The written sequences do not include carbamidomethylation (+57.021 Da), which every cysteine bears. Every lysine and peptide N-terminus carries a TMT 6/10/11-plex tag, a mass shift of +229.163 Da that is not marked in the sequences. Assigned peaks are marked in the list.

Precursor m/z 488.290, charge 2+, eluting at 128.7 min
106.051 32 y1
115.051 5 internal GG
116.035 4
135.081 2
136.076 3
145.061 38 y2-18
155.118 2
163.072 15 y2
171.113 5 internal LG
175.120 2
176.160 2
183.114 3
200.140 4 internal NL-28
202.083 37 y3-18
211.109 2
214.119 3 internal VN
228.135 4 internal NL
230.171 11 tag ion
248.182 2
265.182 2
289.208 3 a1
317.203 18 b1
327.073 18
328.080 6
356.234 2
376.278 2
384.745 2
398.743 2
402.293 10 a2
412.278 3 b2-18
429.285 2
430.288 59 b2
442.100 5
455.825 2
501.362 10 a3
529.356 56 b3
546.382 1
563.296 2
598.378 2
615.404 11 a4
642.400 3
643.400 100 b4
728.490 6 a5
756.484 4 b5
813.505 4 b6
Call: SLVNLGGS, 0.99
Mods: only the fixed ones
Elemental formula: C39[13C]4H75N10[15N]O14
Theoretical neutral mass: 974.5600 Da
Bond coverage: 7 of 7
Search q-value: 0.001
Protein match: Keratin, type II cytoskeletal 1 (KRT1, P04264)
Position in protein: 66-73
Protein's organism: Homo sapiens
Neutral mass: 974.565 Da
Peptide ends: one end was not made by the enzyme
Stretches of unproven order: none

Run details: Derived from Mus musculus. The study asks how the depalmitoylation enzyme APT1 (Lypla1) shapes insulin secretion and β-cell failure in diabetes. Palmitoylated proteins were enriched by acyl-resin assisted capture from pancreatic islets of APT1 global knockout mice and profiled by TMT-labelled proteomics to find APT1 substrates, leading to Scamp1. Protein digestion was performed with trypsin. Recorded on Q Exactive HF.